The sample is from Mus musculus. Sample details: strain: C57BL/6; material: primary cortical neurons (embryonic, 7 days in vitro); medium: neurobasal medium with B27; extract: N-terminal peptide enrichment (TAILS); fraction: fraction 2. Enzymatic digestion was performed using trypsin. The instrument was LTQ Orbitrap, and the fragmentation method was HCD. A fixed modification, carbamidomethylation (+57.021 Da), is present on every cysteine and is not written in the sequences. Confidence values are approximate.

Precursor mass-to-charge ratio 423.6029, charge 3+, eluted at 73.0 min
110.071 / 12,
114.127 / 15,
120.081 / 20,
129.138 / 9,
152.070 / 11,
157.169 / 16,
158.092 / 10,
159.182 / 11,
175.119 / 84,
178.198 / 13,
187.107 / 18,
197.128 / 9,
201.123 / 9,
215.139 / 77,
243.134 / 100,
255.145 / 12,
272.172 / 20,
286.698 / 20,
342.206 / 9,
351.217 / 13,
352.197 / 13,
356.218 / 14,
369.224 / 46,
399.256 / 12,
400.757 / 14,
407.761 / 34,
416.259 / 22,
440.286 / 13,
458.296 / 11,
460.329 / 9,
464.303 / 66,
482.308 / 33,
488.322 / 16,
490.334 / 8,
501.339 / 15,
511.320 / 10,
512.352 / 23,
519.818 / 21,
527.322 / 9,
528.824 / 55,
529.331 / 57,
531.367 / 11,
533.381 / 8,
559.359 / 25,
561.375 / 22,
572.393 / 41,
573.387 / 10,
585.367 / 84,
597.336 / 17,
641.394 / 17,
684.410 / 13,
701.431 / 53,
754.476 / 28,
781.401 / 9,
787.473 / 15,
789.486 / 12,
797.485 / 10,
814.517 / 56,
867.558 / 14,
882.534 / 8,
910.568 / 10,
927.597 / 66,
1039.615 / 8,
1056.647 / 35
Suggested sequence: [Dimethyl]-AIELLEK[Dimethyl]LQR
Match confidence: 0.90
PTMs: dimethylation on the N-terminus and dimethylation on K7 | Formula: C58H105N15O16 | Monoisotopic mass: 1267.7864 Da | Mass error: +0.4 ppm | Explained intensity: 62% | Bond coverage: 8 of 9 | Source protein: Protein lin-7 homolog C (Lin7c, O88952) | Residues: 17-26 | Organism: Mus musculus | Neutral mass: 1267.787 Da
Assigned peaks: {"y1-17": 158.09, "y1": 175.12, "IE-28 internal": 215.14, "IE internal": 243.13, "y4^2": 286.70, "b3": 342.21, "y5^2": 351.22, "IEL internal": 356.22, "y6^2": 407.76, "y3": 416.26, "y7^2": 464.30, "y8-18^2": 519.82, "EK[Dimethyl]LQ internal": 527.32, "y8^2": 528.82, "y8^2 isotope": 529.33, "y4": 572.39, "y9^2": 585.37, "y5-17": 684.41, "y5": 701.43, "y6-17": 797.49, "y6": 814.52, "y7-17": 910.57, "y7": 927.60, "y8-17": 1039.62, "y8": 1056.65}